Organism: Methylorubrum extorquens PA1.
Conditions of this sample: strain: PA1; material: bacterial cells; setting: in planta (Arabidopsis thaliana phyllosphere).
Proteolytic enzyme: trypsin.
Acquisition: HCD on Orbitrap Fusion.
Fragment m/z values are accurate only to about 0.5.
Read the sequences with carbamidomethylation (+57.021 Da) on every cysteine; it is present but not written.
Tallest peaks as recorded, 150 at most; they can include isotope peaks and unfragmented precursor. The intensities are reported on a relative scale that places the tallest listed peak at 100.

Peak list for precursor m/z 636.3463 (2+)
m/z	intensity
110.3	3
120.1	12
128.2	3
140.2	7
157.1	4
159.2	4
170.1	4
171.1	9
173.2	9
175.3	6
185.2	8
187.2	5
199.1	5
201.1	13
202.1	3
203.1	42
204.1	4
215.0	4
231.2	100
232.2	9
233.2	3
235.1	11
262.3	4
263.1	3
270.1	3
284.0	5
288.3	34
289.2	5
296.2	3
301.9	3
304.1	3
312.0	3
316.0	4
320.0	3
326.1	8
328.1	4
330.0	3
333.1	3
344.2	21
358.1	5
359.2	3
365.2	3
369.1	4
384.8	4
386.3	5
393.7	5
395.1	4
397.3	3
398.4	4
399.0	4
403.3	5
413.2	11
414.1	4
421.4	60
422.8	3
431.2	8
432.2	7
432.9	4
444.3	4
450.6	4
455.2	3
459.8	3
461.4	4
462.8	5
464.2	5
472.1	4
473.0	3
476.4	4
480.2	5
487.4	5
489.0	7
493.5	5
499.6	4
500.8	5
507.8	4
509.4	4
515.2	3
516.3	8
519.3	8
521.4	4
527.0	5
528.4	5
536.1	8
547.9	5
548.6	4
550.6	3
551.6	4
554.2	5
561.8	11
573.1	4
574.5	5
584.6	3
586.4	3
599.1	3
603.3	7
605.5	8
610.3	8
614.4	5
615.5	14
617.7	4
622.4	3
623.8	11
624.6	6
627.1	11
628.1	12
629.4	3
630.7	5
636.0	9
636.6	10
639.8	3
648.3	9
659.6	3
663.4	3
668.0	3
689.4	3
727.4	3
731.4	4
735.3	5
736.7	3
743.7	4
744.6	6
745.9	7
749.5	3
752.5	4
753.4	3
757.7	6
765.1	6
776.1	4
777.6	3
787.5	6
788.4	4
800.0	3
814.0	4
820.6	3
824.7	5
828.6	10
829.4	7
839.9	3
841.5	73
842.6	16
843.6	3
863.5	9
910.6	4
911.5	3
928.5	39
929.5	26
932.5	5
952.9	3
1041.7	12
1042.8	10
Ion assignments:
  175.3 y(1) +R
  288.3 y(2) +L
  516.3 y(4) +LD
  615.5 y(5) +V
  744.6 y(6) +E
  841.5 y(7) +P
  421.4 y(7)(2+)
  928.5 y(8) +S
  1041.7 y(9) +I
  231.2 b(2) +TE
  344.2 b(3) +I
  431.2 b(4) +S
  528.4 b(5) +P
  386.3 y(3)-NH3
  203.1 a(2)
  842.6 y(7) M+1
  929.5 y(8) M+1
  1042.8 y(9) M+1
Possible identities: {"TEISPEVLDLR": 0.99}
Modifications: none